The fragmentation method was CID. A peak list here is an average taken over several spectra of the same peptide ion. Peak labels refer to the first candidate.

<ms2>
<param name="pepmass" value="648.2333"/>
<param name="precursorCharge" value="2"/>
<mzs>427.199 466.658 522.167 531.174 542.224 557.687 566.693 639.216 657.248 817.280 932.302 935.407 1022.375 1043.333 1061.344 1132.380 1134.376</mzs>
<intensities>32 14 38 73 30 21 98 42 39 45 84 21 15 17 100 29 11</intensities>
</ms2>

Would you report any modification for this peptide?
Yes, this peptide has carbamidomethylation on C5.

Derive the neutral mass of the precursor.
1294.452 Da, the result of (m/z minus 1.00728) times 2.

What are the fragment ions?
- y3, 427.199
- y7²⁺, 466.658
- y8-H2O²⁺, 522.167
- y8²⁺, 531.174
- y4, 542.224
- y9-H2O²⁺, 557.687
- y9²⁺, 566.693
- y5, 657.248
- y6, 817.280
- y7, 932.302
- y8-H2O, 1043.333
- y8, 1061.344
- y9, 1132.380

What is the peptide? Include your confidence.
YAEDC(+57.02)DDHDR
Confidence: 0.99
Could also be: n/a

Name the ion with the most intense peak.
Assignment for m/z 1061.344: y8, i.e. the last 8 residues (EDCDDHDR), charge 1+.